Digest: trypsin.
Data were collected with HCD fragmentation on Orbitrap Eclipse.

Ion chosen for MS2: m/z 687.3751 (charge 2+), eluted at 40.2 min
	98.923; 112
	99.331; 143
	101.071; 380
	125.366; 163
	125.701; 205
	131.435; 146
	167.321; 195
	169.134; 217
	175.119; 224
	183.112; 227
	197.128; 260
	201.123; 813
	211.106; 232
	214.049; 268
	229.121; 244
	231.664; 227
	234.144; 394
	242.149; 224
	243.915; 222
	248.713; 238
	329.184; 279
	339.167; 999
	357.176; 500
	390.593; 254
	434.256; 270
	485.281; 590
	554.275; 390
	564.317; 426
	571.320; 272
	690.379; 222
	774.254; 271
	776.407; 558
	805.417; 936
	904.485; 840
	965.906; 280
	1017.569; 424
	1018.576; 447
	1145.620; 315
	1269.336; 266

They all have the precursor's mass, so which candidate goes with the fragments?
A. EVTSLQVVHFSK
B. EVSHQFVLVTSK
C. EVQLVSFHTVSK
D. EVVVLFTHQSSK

C
Matched b and y ions: 3 for A, 4 for B, 9 for C and 3 for D.

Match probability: 0.99
Ion assignments:
234.14,y2
434.26,y4
571.32,y5
805.42,y7
904.49,y8
1017.57,y9
1145.62,y10
229.12,b2
357.18,b3
564.32,y10-H2O++
211.11,b2-H2O
339.17,b3-H2O
201.12,a2
329.18,a3
242.15,internal QL
101.07,imm(Q)
1018.58,y9 isotope